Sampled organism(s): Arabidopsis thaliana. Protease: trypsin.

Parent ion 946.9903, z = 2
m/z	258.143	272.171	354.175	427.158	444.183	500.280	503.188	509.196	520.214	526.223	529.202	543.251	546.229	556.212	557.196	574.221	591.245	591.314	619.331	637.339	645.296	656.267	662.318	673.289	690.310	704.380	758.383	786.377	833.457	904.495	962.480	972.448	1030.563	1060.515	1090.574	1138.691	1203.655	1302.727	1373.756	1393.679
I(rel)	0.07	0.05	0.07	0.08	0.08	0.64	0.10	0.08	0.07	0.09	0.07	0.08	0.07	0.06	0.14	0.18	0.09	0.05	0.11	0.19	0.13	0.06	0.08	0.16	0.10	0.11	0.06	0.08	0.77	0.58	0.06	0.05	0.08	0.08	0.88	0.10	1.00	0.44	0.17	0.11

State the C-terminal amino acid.
The residue is lysine (K).

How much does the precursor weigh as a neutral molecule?
Multiplying (m/z − 1.00728) by 2 gives a neutral mass of 1891.966 Da.

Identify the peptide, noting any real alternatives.
- FSGNNAVIWAPVHPQQK: 99%

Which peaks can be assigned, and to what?
500.280,y4
637.339,y5
833.457,y7
904.495,y8
1090.574,y9
1203.655,y10
1302.727,y11
1373.756,y12
520.214,b5
591.245,b6
690.310,b7
1060.515,b10
1393.679,b13
258.143,y2-NH3
503.188,b5-NH3
574.221,b6-NH3
673.289,b7-NH3
786.377,b8-NH3
972.448,b9-NH3
662.318,a7
354.175,PQQ internal

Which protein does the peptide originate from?
Protein MODIFIER OF SNC1 1 (MOS1, Q9SB63), residues 957 to 973 (not unique: other genes encoding it, 4).

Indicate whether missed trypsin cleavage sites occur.
It has none.